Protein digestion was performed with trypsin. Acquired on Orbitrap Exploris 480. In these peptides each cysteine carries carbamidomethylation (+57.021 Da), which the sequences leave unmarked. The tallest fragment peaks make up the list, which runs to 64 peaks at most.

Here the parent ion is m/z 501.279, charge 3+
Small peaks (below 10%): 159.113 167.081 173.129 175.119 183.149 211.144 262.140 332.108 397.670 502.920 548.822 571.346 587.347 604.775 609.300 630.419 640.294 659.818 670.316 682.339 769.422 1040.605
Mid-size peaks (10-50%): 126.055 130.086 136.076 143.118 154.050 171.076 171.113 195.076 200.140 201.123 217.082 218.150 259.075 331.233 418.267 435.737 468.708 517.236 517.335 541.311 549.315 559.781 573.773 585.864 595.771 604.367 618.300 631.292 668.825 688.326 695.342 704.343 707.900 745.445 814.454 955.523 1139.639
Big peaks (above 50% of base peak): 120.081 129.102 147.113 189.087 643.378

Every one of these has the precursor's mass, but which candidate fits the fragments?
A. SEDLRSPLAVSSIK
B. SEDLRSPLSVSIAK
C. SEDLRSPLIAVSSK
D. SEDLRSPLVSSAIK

Option B: SEDLRSPLSVSIAK. For the b and y ions, the match counts are 8 for A, 12 for B, 8 for C and 10 for D.

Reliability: firm
Annotated peaks: 147.113 y1, 218.150 y2, 331.233 y3, 418.267 y4, 517.335 y5, 604.367 y6, 585.864 y11 2+, 643.378 y12 2+, 707.900 y13 2+, 217.082 b2, 332.108 b3, 688.326 b6, 129.102 y1-H2O, 130.086 y1-NH3, 200.140 y2-H2O, 201.123 y2-NH3, 1040.605 y10-NH3, 670.316 b6-H2O, 189.087 a2, 183.149 int(PL-CO), 211.144 int(PL)